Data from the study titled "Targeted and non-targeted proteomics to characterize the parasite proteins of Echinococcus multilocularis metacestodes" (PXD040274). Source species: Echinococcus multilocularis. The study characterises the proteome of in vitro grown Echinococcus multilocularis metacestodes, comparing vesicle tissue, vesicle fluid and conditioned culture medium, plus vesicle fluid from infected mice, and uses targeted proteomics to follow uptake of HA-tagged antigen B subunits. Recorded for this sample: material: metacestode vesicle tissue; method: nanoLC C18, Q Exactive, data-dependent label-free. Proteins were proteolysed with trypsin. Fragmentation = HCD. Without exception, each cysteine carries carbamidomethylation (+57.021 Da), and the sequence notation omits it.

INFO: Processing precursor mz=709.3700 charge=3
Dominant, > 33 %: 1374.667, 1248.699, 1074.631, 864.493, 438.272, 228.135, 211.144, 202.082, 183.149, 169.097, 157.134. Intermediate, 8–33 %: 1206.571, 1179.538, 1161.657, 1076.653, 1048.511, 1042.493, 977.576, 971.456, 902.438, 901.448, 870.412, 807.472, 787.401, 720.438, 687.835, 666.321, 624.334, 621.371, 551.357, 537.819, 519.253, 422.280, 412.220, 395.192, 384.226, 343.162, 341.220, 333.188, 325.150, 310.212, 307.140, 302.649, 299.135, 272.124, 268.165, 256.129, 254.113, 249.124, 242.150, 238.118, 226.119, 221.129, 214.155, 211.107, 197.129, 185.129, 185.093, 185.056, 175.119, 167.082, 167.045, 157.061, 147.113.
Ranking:
1. SNPLVQLPAGTFNYSDFKK - 0.99
Calculated monoisotopic mass: 2125.0844 Da | Error: +1.8 ppm
Ions assigned: 147.11: y1+ | 185.06: b2-NH3+ | 202.08: b2+ | 299.14: b3+ | 384.23: a4+ | 395.19: b4-NH3+ | 412.22: b4+ | 422.28: y3+ | 624.33: y5+ | 687.84: y12++ | 787.40: y6+ | 901.45: y7+ | 1048.51: y8+ | 1206.57: y10+ | 1374.67: y12+
Probable co-eluting peptide: AITFIDECHATGFFGETGR (3+), giving 175.12: y1+ | 185.13: b2+ | 333.19: y3+ | 519.25: y5+ | 666.32: y6+ | 870.41: y8+ | 971.46: y9+ | 1042.49: y10+